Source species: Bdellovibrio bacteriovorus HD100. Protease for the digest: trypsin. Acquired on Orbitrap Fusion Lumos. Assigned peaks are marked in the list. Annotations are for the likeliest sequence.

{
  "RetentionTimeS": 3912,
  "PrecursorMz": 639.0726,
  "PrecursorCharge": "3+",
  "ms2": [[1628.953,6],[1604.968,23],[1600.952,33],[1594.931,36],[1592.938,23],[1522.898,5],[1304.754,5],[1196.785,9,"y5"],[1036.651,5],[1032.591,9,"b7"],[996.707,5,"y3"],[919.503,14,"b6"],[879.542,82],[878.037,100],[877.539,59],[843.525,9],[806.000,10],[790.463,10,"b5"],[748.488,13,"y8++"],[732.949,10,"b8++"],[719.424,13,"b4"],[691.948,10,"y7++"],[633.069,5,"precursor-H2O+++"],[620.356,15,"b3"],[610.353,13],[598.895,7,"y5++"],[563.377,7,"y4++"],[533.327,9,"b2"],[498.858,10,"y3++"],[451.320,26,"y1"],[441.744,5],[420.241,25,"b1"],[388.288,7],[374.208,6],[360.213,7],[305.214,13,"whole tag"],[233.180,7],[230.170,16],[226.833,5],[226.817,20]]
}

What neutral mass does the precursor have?
Evaluating 3 × (m/z − 1.00728) gives 1914.196 Da.

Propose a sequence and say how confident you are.
- [TMTpro]-DLSVAELK[TMTpro]K[TMTpro] | almost certain